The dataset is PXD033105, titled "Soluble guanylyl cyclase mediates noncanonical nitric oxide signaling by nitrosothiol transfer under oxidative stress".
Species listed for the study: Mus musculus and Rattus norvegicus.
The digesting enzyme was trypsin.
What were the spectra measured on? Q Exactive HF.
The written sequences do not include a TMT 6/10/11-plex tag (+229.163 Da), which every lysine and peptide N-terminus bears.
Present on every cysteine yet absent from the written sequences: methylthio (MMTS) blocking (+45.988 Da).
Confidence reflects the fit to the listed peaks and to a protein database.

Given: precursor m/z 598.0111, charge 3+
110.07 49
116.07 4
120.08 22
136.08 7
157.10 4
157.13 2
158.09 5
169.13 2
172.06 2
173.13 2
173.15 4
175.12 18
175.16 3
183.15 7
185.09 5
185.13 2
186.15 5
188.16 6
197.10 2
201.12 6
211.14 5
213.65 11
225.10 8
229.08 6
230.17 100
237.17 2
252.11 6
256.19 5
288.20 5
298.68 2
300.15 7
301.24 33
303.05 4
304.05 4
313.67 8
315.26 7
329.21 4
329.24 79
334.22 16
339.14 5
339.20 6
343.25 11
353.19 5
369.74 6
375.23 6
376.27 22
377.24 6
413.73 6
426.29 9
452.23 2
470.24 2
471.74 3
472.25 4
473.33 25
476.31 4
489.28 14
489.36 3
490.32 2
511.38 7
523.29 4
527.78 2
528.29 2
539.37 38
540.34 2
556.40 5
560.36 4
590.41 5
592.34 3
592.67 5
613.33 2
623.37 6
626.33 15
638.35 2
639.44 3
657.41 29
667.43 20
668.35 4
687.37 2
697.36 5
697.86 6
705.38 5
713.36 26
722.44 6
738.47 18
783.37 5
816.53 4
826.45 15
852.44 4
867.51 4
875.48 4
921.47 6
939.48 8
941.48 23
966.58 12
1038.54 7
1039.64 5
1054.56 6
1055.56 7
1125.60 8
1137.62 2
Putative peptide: VPLQALDLSHNSLR, 99%
Mods: only the fixed ones
Chemical formula: C76[13C]4H135N22[15N]O23
Precursor mass error: -5.1 ppm
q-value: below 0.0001
Protein: Monocyte differentiation antigen CD14 (Cd14, Q63691)
Observed mass: 1791.011 Da
Fragment annotation: {"tag ion": 230.17, "b1": 329.24, "imm. H": 110.07, "b3": 539.37, "a1": 301.24, "y6": 713.36, "y8": 941.48, "b4": 667.43, "y1": 175.12, "b5": 738.47, "y7": 826.45, "y5": 626.33, "y4": 489.28, "b7": 966.58, "b2": 426.29, "int SH": 225.10, "y10": 1125.60, "y5++": 313.67, "int PL-CO": 183.15, "int ALD": 300.15, "a3": 511.38, "y9 isotope": 1055.56, "y9": 1054.56, "int PLQ": 339.20, "y3": 375.23, "int HN": 252.11, "int LS": 201.12, "y7++": 413.73, "y2": 288.20, "int PL": 211.14, "int SHN": 339.14, "y1-NH3": 158.09, "parent-NH3+++ isotope": 592.67, "y4-NH3": 472.25, "parent-NH3+++": 592.34, "a4": 639.44, "int SH-CO": 197.10, "int AL": 185.13, "int AL-CO": 157.13, "int LS-CO": 173.13, "y9++ isotope": 528.29, "int PLQALD": 638.35, "y9++": 527.78}